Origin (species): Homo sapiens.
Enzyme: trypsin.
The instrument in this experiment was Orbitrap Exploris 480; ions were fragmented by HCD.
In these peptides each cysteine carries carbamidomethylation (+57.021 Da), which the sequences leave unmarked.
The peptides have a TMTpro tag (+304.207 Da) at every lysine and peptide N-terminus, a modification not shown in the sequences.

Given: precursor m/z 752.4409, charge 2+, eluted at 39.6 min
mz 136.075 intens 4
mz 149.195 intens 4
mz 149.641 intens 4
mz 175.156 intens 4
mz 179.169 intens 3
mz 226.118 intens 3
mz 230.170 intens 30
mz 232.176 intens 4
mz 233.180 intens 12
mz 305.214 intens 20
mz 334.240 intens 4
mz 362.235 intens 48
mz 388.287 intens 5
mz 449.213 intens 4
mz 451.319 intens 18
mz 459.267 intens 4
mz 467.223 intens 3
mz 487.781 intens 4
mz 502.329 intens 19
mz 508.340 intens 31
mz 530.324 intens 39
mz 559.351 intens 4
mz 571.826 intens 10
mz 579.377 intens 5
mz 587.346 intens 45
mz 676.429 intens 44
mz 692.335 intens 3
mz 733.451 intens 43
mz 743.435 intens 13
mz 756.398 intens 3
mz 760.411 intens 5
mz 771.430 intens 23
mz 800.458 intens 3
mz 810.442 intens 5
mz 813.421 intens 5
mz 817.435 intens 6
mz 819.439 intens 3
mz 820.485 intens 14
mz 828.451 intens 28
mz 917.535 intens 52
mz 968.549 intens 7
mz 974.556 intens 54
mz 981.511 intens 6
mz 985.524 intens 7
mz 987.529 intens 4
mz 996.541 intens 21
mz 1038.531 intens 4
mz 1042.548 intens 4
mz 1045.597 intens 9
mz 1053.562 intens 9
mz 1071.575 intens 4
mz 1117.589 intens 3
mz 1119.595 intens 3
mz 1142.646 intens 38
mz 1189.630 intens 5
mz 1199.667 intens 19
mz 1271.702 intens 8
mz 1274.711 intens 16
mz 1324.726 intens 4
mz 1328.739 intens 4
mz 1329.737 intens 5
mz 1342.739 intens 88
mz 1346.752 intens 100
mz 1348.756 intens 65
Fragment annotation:
451.32	y(1)
508.34	y(2)
579.38	y(3)
676.43	y(4)
733.45	y(5)
820.49	y(6)
917.54	y(7)
459.27	y(7)^2
974.56	y(8)
487.78	y(8)^2
1045.60	y(9)
1142.65	y(10)
571.83	y(10)^2
362.24	b(1)
530.32	b(3)
587.35	b(4)
771.43	b(6)
828.45	b(7)
996.54	b(9)
1053.56	b(10)
810.44	b(7)-H2O
334.24	a(1)
502.33	a(3)
559.35	a(4)
800.46	a(7)
968.55	a(9)
743.44	prec-H2O^2
226.12	int(PAG)
467.22	int(PAGPSG)
305.21	cleaved tag
Peptide: GPAGPSGPAGK (secure, 99%)
Calculated mass: 1502.8702 Da | Backbone bonds with an ion: 10 of 10 | From protein: Collagen alpha-2(I) chain (COL1A2, P08123) | Neutral mass: 1502.867 Da